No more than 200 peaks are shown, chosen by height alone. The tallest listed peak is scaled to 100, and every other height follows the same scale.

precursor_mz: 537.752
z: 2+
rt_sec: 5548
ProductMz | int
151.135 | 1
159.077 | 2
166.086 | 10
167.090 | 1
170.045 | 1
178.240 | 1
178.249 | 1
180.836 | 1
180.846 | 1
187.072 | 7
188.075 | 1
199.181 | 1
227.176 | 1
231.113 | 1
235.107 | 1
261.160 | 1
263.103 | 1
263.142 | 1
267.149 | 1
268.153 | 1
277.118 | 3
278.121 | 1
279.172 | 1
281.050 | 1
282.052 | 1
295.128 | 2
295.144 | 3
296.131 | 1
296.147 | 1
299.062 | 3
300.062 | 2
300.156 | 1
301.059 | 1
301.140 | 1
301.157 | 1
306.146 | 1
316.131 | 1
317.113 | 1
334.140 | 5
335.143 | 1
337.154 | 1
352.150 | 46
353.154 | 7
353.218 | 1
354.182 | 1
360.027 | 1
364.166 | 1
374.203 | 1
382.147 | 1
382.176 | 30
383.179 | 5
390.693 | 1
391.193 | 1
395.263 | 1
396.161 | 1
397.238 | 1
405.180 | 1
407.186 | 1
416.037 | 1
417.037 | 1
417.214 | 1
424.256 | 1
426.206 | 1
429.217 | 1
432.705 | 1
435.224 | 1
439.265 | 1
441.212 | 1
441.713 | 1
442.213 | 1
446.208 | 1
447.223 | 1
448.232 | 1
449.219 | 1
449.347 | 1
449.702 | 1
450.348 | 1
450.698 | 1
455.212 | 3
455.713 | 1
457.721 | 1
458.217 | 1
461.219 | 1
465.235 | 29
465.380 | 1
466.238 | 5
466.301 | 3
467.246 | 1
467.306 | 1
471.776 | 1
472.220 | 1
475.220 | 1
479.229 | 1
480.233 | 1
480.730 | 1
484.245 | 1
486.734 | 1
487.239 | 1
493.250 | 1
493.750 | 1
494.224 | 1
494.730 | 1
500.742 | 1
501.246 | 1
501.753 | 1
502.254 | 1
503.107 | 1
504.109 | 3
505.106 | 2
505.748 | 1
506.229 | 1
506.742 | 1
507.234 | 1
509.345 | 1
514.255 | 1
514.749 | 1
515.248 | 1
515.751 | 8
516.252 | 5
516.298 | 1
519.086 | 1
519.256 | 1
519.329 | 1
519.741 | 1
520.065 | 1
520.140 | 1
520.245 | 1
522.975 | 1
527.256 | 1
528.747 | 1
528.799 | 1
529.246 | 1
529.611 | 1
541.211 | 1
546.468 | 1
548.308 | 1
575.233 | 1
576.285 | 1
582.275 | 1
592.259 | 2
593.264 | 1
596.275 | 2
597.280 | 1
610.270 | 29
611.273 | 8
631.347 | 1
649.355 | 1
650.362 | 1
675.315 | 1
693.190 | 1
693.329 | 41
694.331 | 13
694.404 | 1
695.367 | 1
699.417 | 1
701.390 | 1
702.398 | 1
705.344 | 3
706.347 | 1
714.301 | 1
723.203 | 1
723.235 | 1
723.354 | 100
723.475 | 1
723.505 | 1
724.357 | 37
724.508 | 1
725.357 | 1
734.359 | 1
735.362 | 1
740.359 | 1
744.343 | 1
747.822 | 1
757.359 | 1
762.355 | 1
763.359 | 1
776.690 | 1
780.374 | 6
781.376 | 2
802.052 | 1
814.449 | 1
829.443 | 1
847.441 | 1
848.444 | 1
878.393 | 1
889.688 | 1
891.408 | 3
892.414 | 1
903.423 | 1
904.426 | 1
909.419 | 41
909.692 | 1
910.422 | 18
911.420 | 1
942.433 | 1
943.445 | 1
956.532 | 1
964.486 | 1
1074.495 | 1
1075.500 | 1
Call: FFSPMLGEF 0.99
Modified residues: none
Elemental formula: C53H71N9O13S
Theoretical neutral mass: 1073.4892 Da
From protein: Fibrinogen alpha chain (FGA, P02671)
Protein positions: 532-540
Protein's organism: Homo sapiens
Fragment annotation:
- GE-CO internal, 159.077
- y(1), 166.086
- y(1) isotope, 167.090
- GE internal, 187.072
- GE internal isotope, 188.075
- FS internal, 235.107
- a(2), 267.149
- a(2) isotope, 268.153
- y(2)-H2O, 277.118
- y(2)-H2O isotope, 278.121
- y(2), 295.128
- b(2), 295.144
- y(2) isotope, 296.131
- b(2) isotope, 296.147
- LGE internal, 300.156
- LGE internal isotope, 301.157
- SPM internal, 316.131
- y(3)-H2O, 334.140
- y(3)-H2O isotope, 335.143
- y(3), 352.150
- y(3) isotope, 353.154
- a(3), 354.182
- b(3)-H2O, 364.166
- b(3), 382.176
- b(3) isotope, 383.179
- SPML internal, 429.217
- y(4)-H2O, 447.223
- b(4)-H2O, 461.219
- y(4), 465.235
- y(4) isotope, 466.238
- b(4), 479.229
- b(4) isotope, 480.233
- precursor-H2O++, 528.747
- a(5), 582.275
- b(5)-H2O, 592.259
- b(5)-H2O isotope, 593.264
- y(5), 596.275
- y(5) isotope, 597.280
- b(5), 610.270
- b(5) isotope, 611.273
- y(6)-H2O, 675.315
- y(6), 693.329
- y(6) isotope, 694.331
- b(6)-H2O, 705.344
- b(6)-H2O isotope, 706.347
- b(6), 723.354
- b(6) isotope, 724.357
- b(6) 2nd isotope, 725.357
- b(7), 780.374
- b(7) isotope, 781.376
- b(8)-H2O, 891.408
- b(8)-H2O isotope, 892.414
- b(8), 909.419
- b(8) isotope, 910.422
- b(8) 2nd isotope, 911.420
- precursor, 1074.495
- precursor isotope, 1075.500

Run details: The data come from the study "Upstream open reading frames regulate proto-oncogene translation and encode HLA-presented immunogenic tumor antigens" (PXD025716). The sample was obtained from Homo sapiens. Recorded for this sample: material: CD34-enriched hematopoietic progenitor cells from mobilized blood; clinical group: benign (no hematological malignancy); extract: HLA class I peptides (W6/32 immunoaffinity); method: nano-LC-MS/MS, Orbitrap Fusion Lumos, CID, positive. Measurement was carried out with no protease digestion. Method used for fragmentation: CID.